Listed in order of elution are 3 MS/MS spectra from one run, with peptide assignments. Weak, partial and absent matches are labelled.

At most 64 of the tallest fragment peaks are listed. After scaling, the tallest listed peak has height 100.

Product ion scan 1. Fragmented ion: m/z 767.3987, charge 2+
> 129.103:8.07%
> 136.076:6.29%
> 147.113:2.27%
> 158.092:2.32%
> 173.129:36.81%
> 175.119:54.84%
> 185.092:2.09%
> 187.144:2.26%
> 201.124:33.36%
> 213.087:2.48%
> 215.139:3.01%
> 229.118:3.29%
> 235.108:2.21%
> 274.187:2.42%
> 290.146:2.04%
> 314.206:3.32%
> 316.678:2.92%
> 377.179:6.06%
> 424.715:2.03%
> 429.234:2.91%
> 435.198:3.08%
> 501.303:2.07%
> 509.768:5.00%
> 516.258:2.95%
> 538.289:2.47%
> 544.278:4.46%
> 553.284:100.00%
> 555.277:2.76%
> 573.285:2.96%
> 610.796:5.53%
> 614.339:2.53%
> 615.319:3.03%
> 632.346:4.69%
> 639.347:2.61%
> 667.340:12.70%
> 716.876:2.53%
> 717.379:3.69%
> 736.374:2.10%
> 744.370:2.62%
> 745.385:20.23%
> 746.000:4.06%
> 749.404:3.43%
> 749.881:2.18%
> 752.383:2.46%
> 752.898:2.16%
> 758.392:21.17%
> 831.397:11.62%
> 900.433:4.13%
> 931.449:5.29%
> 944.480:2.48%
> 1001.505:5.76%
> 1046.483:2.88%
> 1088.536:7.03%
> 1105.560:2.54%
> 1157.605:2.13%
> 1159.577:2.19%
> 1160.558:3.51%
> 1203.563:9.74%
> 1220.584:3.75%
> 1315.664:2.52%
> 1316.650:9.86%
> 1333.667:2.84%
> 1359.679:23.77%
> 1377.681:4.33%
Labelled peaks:
175.12  y1+ +R
290.15  y2+ +D
377.18  y3+ +S
632.35  y5+ +VR
424.72  y7++ +SE
509.77  y9++ +GI
1105.56  y10+ +S
553.28  y10++
1220.58  y11+ +D
610.80  y11++
1333.67  y12+ +L
667.34  y12++
716.88  y13++ +V
201.12  b2+ +TV
314.21  b3+ +L
429.23  b4+ +D
573.29  b6+ +SG
1001.51  b10+
1157.61  b11+ +R
1359.68  b13+ +SD
158.09  y1-NH3+
614.34  y5-H2O+
615.32  y5-NH3+
744.37  y6-NH3+
831.40  y7-NH3+
944.48  y8-NH3+
1088.54  y10-NH3+
544.28  y10-H2O++
1203.56  y11-NH3+
1315.66  y12-H2O+
1316.65  y12-NH3+
555.28  b6-H2O+
173.13  a2+
758.39  p-H2O++
229.12  internal LD
717.38  y13++ isotope
Possible peptides: {"TVLDSGISEVRSDR": "high"}
Monoisotopic mass: 1532.7794 Da
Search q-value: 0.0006
Protein match: Alpha-crystallin A chain (CRYAA, P02489)

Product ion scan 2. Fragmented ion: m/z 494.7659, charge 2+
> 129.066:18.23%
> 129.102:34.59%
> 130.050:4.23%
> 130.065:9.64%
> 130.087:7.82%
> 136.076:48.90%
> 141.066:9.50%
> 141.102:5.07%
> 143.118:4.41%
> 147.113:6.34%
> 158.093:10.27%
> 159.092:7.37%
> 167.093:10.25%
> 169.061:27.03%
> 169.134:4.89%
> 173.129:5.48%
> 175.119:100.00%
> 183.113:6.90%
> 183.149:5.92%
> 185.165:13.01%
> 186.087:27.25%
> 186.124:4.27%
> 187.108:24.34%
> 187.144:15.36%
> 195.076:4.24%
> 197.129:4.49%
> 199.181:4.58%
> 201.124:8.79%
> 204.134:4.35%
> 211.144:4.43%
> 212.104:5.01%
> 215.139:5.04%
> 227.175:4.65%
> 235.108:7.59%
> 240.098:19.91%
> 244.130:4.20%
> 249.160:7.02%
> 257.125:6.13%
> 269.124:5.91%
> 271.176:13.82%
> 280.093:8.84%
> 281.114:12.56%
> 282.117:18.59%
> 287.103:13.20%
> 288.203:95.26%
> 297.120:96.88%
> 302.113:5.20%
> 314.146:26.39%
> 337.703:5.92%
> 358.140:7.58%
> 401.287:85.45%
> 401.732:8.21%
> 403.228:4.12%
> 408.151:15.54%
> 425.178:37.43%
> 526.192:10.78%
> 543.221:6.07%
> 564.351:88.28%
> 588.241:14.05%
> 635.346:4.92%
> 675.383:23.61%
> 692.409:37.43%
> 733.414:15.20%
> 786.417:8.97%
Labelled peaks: none
Possible peptides: unassigned

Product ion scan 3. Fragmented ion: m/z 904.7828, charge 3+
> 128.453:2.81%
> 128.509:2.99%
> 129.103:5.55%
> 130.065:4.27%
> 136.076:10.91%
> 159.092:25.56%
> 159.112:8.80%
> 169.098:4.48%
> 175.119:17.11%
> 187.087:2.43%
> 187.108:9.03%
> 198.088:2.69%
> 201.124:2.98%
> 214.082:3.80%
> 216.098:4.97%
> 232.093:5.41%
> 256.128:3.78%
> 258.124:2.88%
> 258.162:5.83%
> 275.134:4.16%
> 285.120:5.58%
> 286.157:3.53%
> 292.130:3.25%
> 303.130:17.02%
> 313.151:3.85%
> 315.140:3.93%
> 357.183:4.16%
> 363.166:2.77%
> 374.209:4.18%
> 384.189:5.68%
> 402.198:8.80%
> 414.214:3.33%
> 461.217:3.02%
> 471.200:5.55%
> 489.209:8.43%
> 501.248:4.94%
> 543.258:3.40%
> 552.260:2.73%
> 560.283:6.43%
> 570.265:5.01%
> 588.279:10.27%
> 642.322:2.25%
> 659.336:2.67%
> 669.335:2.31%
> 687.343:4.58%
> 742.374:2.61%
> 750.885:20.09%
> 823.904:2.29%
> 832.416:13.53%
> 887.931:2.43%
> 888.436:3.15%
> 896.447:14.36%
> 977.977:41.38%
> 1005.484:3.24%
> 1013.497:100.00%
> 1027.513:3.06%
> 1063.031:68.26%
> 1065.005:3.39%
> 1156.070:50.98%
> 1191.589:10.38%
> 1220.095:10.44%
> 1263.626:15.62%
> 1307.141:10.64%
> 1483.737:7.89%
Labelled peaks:
175.12  y1+ +R
1027.51  y8+
750.89  y12++
832.42  y13++ +Y
896.45  y14++ +Q
977.98  y15++ +Y
1013.50  y16++ +A
1063.03  y17++ +V
1156.07  y18++ +W
1191.59  y19++ +A
1220.10  y20++ +G
1263.63  y21++ +S
1307.14  y22++ +S
187.11  b2+ +VS
402.20  b5+ +SGA
588.28  b6+ +W
687.34  b7+ +V
1483.74  y12-NH3+
742.37  y12-NH3++
823.90  y13-NH3++
887.93  y14-NH3++
169.10  b2-H2O+
256.13  b3-H2O+
313.15  b4-H2O+
384.19  b5-H2O+
570.27  b6-H2O+
669.34  b7-H2O+
159.11  a2+
560.28  a6+
198.09  internal SGA-H2O
214.08  internal SSG-H2O
216.10  internal SGA
232.09  internal SSG
258.12  internal AW
258.16  internal WV-CO
286.16  internal WV
292.13  internal YQ
303.13  internal SSGA
363.17  internal AYQ
414.21  internal GAWV
136.08  imm(Y)
159.09  imm(W)
888.44  y14-NH3++ isotope
Possible peptides: {"VSSGAWVAYQYPGYRGYQYVLER": "high"}
Monoisotopic mass: 2711.3132 Da
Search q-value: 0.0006
Protein match: Beta-crystallin A2 (CRYBA2, P53672)

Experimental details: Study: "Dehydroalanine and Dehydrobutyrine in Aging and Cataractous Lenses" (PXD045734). The origin of the sample is Homo sapiens. Sample conditions: material: lens fiber cells; extract: urea-insoluble fraction; lens region: inner nucleus. Peptides were produced with trypsin as the protease. Data were collected with HCD fragmentation on Q Exactive.